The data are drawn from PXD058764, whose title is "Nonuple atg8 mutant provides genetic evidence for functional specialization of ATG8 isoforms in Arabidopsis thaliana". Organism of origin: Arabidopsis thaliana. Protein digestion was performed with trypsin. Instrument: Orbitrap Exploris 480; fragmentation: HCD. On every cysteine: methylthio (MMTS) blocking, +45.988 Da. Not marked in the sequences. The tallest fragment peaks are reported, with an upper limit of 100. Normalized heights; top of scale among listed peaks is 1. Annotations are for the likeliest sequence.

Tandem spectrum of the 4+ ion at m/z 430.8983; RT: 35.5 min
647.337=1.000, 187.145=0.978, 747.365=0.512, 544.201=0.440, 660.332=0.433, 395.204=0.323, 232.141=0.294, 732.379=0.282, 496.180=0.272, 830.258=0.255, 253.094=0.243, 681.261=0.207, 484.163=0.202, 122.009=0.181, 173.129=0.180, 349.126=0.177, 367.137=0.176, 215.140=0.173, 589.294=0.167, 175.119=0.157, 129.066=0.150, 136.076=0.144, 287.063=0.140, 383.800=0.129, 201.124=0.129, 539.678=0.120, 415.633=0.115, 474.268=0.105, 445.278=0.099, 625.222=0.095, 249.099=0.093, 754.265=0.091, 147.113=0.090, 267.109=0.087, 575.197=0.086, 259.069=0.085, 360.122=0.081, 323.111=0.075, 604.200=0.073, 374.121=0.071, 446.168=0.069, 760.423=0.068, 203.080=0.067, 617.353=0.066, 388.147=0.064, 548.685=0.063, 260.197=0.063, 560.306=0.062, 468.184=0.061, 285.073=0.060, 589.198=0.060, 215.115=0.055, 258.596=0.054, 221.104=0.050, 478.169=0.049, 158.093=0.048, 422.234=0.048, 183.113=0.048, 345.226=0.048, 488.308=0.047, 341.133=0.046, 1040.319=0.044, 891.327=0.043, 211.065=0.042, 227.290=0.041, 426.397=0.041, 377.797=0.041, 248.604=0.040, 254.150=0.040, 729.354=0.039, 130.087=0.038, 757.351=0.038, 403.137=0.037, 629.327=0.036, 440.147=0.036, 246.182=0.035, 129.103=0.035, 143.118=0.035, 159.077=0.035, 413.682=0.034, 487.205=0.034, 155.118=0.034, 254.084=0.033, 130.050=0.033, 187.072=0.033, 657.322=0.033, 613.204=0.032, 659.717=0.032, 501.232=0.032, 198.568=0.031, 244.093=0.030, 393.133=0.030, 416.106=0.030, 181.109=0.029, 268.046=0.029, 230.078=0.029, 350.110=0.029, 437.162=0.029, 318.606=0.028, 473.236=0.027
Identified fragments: 175.119 y1 +R | 232.141 y2 +G | 395.204 y3 +Y | 544.201 y4 +C | 681.261 y5 +H | 341.133 y5²⁺ | 830.258 y6 +C | 415.633 y6²⁺ | 484.163 y7²⁺ +H | 323.111 y7³⁺ | 548.685 y8²⁺ +E | 613.204 y9²⁺ +E | 253.094 b2 +HD | 367.137 b3 +N | 496.180 b4 +E | 625.222 b5 +E | 754.265 b6 +E | 891.327 b7 +H | 446.168 b7²⁺ | 1040.319 b8 +C | 589.198 b9²⁺ +H | 393.133 b9³⁺ | 158.093 y1-NH3 | 215.115 y2-NH3 | 539.678 y8-H2O²⁺ | 604.200 y9-H2O²⁺ | 349.126 b3-H2O | 350.110 b3-NH3 | 478.169 b4-H2O | 437.162 b7-H2O²⁺ | 468.184 a4 | 426.397 p-H2O⁴⁺ | 416.106 int. EHC | 136.076 imm. Y
Ranking:
* HDNEEEHCHCYGR [0.99]
Formula: C66H93N23O24S4
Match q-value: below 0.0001
Taxon: Arabidopsis thaliana
Observed mass: 1719.564 Da
Termini: one end was not made by the enzyme
Order taken from the database: H1-D2